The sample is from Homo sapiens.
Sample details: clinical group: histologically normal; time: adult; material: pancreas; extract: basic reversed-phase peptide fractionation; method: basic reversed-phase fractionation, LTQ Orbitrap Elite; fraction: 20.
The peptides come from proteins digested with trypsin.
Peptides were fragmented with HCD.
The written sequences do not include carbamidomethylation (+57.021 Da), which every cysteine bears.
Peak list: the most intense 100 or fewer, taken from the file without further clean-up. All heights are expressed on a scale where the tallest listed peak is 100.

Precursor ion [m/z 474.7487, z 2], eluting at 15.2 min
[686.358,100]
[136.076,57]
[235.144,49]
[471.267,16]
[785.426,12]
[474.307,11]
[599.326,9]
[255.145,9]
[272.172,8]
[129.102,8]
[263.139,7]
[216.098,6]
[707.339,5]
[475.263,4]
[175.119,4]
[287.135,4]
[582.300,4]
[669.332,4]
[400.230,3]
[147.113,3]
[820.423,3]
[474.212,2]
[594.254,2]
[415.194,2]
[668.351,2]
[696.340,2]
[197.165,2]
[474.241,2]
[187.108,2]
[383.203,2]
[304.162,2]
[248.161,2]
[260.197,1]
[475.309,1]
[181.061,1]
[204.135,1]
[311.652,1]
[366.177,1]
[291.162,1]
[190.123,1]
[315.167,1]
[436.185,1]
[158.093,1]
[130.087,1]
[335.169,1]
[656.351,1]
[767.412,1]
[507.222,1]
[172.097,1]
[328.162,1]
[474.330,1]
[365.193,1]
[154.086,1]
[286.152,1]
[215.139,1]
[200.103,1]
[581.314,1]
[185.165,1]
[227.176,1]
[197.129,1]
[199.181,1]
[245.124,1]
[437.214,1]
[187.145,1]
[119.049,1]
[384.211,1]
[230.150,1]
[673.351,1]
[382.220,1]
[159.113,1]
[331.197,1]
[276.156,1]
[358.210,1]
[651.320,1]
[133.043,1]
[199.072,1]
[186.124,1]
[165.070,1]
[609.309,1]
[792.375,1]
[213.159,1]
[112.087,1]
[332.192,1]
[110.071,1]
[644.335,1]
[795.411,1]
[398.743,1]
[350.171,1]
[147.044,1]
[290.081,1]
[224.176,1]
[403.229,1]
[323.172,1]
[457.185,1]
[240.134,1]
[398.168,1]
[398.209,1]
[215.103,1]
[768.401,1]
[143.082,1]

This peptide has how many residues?
A total of 8 residues.

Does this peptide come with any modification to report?
No, nothing to report.

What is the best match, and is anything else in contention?
YVSQAQPR [very strong]

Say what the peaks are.
112.087: imm. R-NH3; 136.076: imm. Y; 158.093: y1-NH3; 159.113: VS-CO internal; 175.119: y1; 187.108: VS internal; 200.103: QA internal; 216.098: SQ internal; 235.144: a2; 255.145: y2-NH3; 263.139: b2; 272.172: y2; 287.135: SQA internal; 315.167: VSQ internal; 328.162: QAQ internal; 335.169: y6-NH3^2+; 350.171: b3; 382.220: y3-H2O; 383.203: y3-NH3; 400.230: y3; 415.194: SQAQ internal; 471.267: y4; 582.300: y5-NH3; 599.326: y5; 668.351: y6-H2O; 669.332: y6-NH3; 686.358: y6; 767.412: y7-H2O; 768.401: y7-NH3; 785.426: y7

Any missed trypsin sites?
No missed cleavages.

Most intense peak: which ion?
m/z 686.358 is due to y6, that is, the last 6 residues (SQAQPR), charge 1+.

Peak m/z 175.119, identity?
m/z 175.119 is y1: the last residue (R), charge 1+.

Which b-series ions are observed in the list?
b2 and b3.